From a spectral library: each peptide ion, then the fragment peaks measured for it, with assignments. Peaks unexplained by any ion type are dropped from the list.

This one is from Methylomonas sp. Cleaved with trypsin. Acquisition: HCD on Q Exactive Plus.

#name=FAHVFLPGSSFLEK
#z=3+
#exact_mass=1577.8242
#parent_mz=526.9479
mass/charge  Relative intensity  Ion
102.055  0.089  immonium E
110.072  0.528  immonium H
120.081  1.000  immonium F
129.102  0.395  y1-H2O
130.066  0.071  y2-NH3++
130.087  0.220  y1-NH3
147.113  0.258  y1
242.115  0.053  int(PGS)
258.144  0.248  y2-H2O
268.166  0.046  int(LPG)
276.155  0.135  y2
308.172  0.100  int(AHV)
356.172  0.627  b3
384.202  0.048  y7++
389.240  0.149  y3
427.246  0.149  a4
432.728  0.214  y8++
455.240  0.341  b4
476.215  0.086  int(PGSSF)
536.307  0.074  y4
574.313  0.135  a5
602.310  0.337  b5
623.334  0.108  y5
710.369  0.095  y6
715.389  0.160  b6
749.383  0.080  y7-H2O
767.397  0.406  y7
846.431  0.053  y8-H2O
864.445  0.197  y8
//
P(correct): 0.99

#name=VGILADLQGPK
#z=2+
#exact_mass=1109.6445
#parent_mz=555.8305
mass/charge  Relative intensity  Ion
101.071  0.360  immonium Q
129.102  1.000  a2
130.086  0.438  y1-NH3
147.113  0.460  y1
157.098  0.202  b2
244.165  0.235  y2
270.181  0.272  b3
300.157  0.140  int(LAD)
301.186  0.463  y3
412.220  0.113  y4-NH3
429.247  0.117  y4
542.329  0.319  y5
657.352  0.271  y6
728.393  0.757  y7
841.478  0.576  y8
1011.589  0.175  y10
//
P(correct): 0.99

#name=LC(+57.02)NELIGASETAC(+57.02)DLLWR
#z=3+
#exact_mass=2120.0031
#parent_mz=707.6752
mass/charge  Relative intensity  Ion
101.071  0.120  int(GA-CO)
102.056  0.240  immonium E
129.066  0.082  int(GA)
133.043  0.246  immonium C(cam)
141.066  0.059  int(AS-H2O)
143.118  0.120  int(IG-CO)
145.097  0.126  int(TA-CO)
158.093  0.072  y1-NH3
159.077  0.065  int(AS)
159.092  0.282  immonium W
171.113  0.070  int(IG)
173.093  0.067  int(TA)
175.119  0.608  y1
189.087  0.106  int(SE-CO)
198.088  0.203  int(GAS-H2O)
199.072  0.164  int(SE-H2O)
215.139  0.068  int(EL-CO)
216.098  0.129  int(GAS)
217.082  0.219  int(SE)
226.082  0.185  int(NE-H2O)
242.151  0.056  int(IGA)
243.133  0.068  int(EL)
244.093  0.281  int(NE)
246.127  0.054  a2
274.123  0.236  b2
275.081  0.158  int(C(+57.02)N)
276.064  0.139  int(C(+57.02)D)
300.118  0.188  int(SET-H2O)
318.130  0.078  int(SET)
329.183  0.072  int(IGAS)
339.167  0.256  int(NEL-H2O)
344.171  0.136  y2-NH3
347.103  0.090  int(AC(+57.02)D)
357.177  0.332  int(NEL)
361.199  0.660  y2
388.163  0.066  b3
389.147  0.131  int(C(+57.02)DL)
404.124  0.298  int(C(+57.02)NE)
431.717  0.062  y6++
470.264  0.098  int(NELI)
474.284  0.442  y3
489.214  0.083  a4
500.182  0.133  b4-NH3
517.208  0.500  b4
587.367  0.679  y4
602.298  0.122  a5
612.286  0.065  b5-H2O
613.267  0.130  b5-NH3
630.292  0.382  b5
702.394  0.472  y5
726.350  0.085  b6-NH3
743.379  0.148  b6
783.377  0.071  b7-NH3
800.399  0.122  b7
845.396  0.054  y6-NH3
862.425  1.000  y6
871.433  0.089  b8
933.462  0.738  y7
1034.510  0.619  y8
1145.547  0.077  y9-H2O
1163.551  0.150  y9
1232.571  0.075  y10-H2O
1250.585  0.144  y10
1360.631  0.138  y12-H2O
1378.641  0.103  y12
//
P(correct): 0.99

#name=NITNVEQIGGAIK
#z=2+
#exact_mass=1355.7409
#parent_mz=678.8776
mass/charge  Relative intensity  Ion
101.071  0.063  immonium Q
102.056  0.045  immonium E
129.066  0.028  int(GA)
129.102  0.101  y1-H2O
130.087  0.079  y1-NH3
147.113  0.109  y1
186.088  0.022  int(GGA)
186.124  0.054  int(NV-CO)
197.129  0.024  int(IT-H2O)
200.139  1.000  a2
201.123  0.147  int(VE-CO)
211.108  0.052  b2-NH3
214.119  0.049  int(NV)
214.154  0.023  int(QI-CO)
215.139  0.037  int(IT)
216.098  0.196  int(TN)
228.134  0.291  b2
229.118  0.123  int(VE)
242.150  0.036  int(QI)
258.108  0.041  int(EQ)
260.197  0.054  y2
299.171  0.053  int(QIG)
311.172  0.077  b3-H2O
312.153  0.030  b3-NH3
315.167  0.072  int(TNV)
329.181  0.075  b3
331.235  0.024  y3
339.166  0.061  int(VEQ-H2O)
343.163  0.028  int(NVE)
357.178  0.045  int(VEQ)
388.256  0.074  y4
425.215  0.049  b4-H2O
426.199  0.025  b4-NH3
443.226  0.022  b4
444.207  0.031  int(TNVE)
445.277  0.264  y5
525.268  0.021  b5-NH3
542.297  0.033  b5
558.361  0.139  y6
669.400  0.055  y7-NH3
686.422  0.096  y7
797.452  0.042  y8-H2O
815.462  0.238  y8
914.531  0.100  y9
1011.545  0.024  y10-NH3
1028.574  0.106  y10
1129.623  0.250  y11
//
P(correct): 0.99

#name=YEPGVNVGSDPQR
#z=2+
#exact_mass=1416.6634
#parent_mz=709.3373
mass/charge  Relative intensity  Ion
101.071  0.036  immonium Q
102.055  0.022  immonium E
112.087  0.013  immonium R-NH3
127.087  0.043  int(PG-CO)
129.103  0.097  int(GV-CO)
136.076  0.307  immonium Y
155.082  0.346  int(PG)
157.097  0.010  int(GV)
158.092  0.013  y1-NH3
175.119  0.111  y1
186.124  0.031  int(VN-CO)
214.119  0.052  int(VN)
226.120  0.025  int(PQ)
254.150  0.184  int(PGV)
265.118  0.249  a2
271.139  0.029  int(GVN)
293.113  0.090  b2
313.190  0.022  int(VNV)
368.193  0.203  int(PGVN)
382.217  0.021  y3-H2O
383.203  0.062  y3-NH3
400.230  1.000  y3
447.187  0.011  b4
467.262  0.121  int(PGVNV)
515.257  0.026  y4
554.280  0.015  y11-H2O++
554.777  0.029  y11-NH3++
563.286  0.279  y11++
602.289  0.053  y5
641.295  0.010  y6-H2O
642.287  0.015  b6-H2O
659.310  0.513  y6
758.379  0.168  y7
855.392  0.033  y8-NH3
872.422  0.359  y8
971.491  0.065  y9
1028.512  0.159  y10
1107.546  0.011  y11-H2O
1125.565  0.252  y11
//
P(correct): 0.99

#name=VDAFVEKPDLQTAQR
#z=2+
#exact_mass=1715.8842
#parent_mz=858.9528
mass/charge  Relative intensity  Ion
101.071  0.061  immonium Q
112.087  0.015  immonium R-NH3
120.081  0.105  immonium F
158.092  0.031  y1-NH3
175.119  0.123  y1
187.071  0.016  int(DA)
187.106  0.021  a2
191.118  0.059  int(AF-CO)
201.123  0.017  int(VE-CO)
215.102  0.194  b2
219.113  0.089  int(AF)
219.148  0.051  int(FV-CO)
229.118  0.040  int(VE)
242.150  0.022  int(LQ)
247.144  0.054  int(FV)
258.145  0.057  a3
286.140  0.442  b3
303.177  0.020  y2
318.182  0.057  int(AFV)
326.172  0.014  int(PDL)
334.139  0.133  int(DAF)
343.196  0.014  int(LQT)
374.213  0.022  y3
405.213  0.202  a4
433.208  0.262  b4
447.224  0.015  int(AFVE)
454.227  0.028  int(PDLQ)
464.744  0.029  y8++
475.263  0.043  y4
504.282  0.035  a5
528.794  0.068  y9++
532.279  0.043  b5
584.308  0.016  y10-H2O++
603.320  0.036  y5
642.849  0.028  y11++
661.319  0.019  b6
716.404  0.309  y6
751.903  0.063  y13++
809.416  0.023  y14++
831.433  0.044  y7
911.461  0.034  y8-NH3
928.485  1.000  y8
1056.579  0.212  y9
1167.618  0.042  y10-H2O
1168.601  0.029  y10-NH3
1185.622  0.342  y10
1284.691  0.139  y11
1431.759  0.026  y12
//
P(correct): 0.99